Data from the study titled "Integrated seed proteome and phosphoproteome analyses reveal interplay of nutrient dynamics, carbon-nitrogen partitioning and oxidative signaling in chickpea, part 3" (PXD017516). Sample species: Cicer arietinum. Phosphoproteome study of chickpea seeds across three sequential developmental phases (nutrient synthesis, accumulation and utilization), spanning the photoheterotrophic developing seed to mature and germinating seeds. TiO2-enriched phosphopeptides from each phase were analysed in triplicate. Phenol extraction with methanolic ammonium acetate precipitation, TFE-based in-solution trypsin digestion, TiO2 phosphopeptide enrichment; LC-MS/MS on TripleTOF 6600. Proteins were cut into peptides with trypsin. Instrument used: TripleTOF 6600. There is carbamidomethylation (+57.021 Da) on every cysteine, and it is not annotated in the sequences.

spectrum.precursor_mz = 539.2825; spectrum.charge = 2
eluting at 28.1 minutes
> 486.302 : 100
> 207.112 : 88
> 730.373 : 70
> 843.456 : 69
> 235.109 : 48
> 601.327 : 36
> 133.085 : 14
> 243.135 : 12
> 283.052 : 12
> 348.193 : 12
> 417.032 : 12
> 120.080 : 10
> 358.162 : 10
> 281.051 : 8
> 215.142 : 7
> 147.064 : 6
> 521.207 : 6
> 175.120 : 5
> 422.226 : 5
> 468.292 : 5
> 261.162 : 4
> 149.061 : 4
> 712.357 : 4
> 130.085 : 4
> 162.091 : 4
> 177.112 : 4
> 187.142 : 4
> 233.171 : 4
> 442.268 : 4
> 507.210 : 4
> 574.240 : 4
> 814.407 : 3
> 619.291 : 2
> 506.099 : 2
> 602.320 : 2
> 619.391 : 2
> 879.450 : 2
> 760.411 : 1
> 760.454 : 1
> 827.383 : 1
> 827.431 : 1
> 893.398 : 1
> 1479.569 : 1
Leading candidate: SFLEDPTLR
Chance of being right: 99%
Alternatives: none
Molecular formula: C48H76N12O16
Calculated monoisotopic mass: 1076.5502 Da
Precursor mass error: +0.2 ppm
Explained intensity: 80%
Bonds covered: 5 of 8
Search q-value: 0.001
Stretches of unproven order: S1-F2, P6-L8
Matched peaks:
> 486.302 : 100 = y(4)
> 207.112 : 88 = a(2)
> 730.373 : 70 = y(6)
> 843.456 : 69 = y(7)
> 235.109 : 48 = b(2)
> 601.327 : 36 = y(5)
> 133.085 : 14 = unassigned
> 243.135 : 12 = LE internal
> 283.052 : 12 = unassigned
> 348.193 : 12 = b(3)
> 417.032 : 12 = unassigned
> 120.080 : 10 = imm(F)
> 358.162 : 10 = LED internal
> 281.051 : 8 = unassigned
> 215.142 : 7 = unassigned
> 147.064 : 6 = unassigned
> 521.207 : 6 = unassigned
> 175.120 : 5 = y(1)
> 422.226 : 5 = y(7)++
> 468.292 : 5 = y(4)-H2O
> 261.162 : 4 = FL internal
> 149.061 : 4 = unassigned
> 712.357 : 4 = y(6)-H2O
> 130.085 : 4 = unassigned
> 162.091 : 4 = unassigned
> 177.112 : 4 = unassigned
> 187.142 : 4 = unassigned
> 233.171 : 4 = unassigned
> 442.268 : 4 = unassigned
> 507.210 : 4 = unassigned
> 574.240 : 4 = b(5)-H2O
> 814.407 : 3 = unassigned
> 619.291 : 2 = unassigned
> 506.099 : 2 = unassigned
> 602.320 : 2 = unassigned
> 619.391 : 2 = unassigned
> 879.450 : 2 = unassigned
> 760.411 : 1 = unassigned
> 760.454 : 1 = unassigned
> 827.383 : 1 = unassigned
> 827.431 : 1 = unassigned
> 893.398 : 1 = unassigned
> 1479.569 : 1 = unassigned